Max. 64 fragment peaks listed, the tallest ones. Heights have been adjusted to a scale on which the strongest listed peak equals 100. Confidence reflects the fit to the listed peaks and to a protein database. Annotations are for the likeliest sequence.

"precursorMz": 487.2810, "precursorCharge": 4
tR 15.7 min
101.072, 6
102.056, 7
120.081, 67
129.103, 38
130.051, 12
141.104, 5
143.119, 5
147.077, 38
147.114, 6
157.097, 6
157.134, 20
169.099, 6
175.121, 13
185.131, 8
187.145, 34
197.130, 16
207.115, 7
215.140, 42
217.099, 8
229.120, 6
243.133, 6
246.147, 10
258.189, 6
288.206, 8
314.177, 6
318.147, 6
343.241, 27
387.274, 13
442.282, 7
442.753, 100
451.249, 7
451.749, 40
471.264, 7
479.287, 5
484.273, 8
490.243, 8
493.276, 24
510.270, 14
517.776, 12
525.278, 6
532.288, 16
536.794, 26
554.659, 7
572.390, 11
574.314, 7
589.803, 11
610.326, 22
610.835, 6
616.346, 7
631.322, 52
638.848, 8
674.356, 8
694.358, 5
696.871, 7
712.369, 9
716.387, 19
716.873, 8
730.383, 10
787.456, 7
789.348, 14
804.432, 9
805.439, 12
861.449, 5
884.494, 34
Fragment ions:
101.072,immonium Q
102.056,immonium E
129.103,a2+
157.097,b2+
175.121,y1+
258.189,y4++
288.206,y2+
343.241,y6++
387.274,y3+
451.749,b8-H2O++
479.287,y12+++
525.278,b9++
554.659,y14+++
572.390,y5+
616.346,y16+++
631.322,b11++
805.439,b7-H2O+
Best match: VGQPERRPEPDLGKVLR
Confidence: confident, 99%
Formula: C84H144N28O25
Monoisotopic mass: 1945.0857 Da
Precursor error: +4.7 ppm
Share of listed intensity explained: 27%
Bond coverage: 11 of 16
Species: Acididesulfobacillus acetoxydans
Neutral mass: 1945.095 Da
Order taken from the database: P4-E5, R6-E9, P10-D11

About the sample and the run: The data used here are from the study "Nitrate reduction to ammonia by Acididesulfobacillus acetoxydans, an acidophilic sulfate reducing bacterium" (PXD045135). The sample was obtained from Acididesulfobacillus acetoxydans. Experimental condition: strain: DSM 29876; material: cells; medium: anoxic basal medium with glycerol and yeast extract; time: mid-exponential phase; treatment: sulfate as electron acceptor (20 mM sulfate). Digestion was done with trypsin. Measured on Orbitrap Exploris 480 (HCD).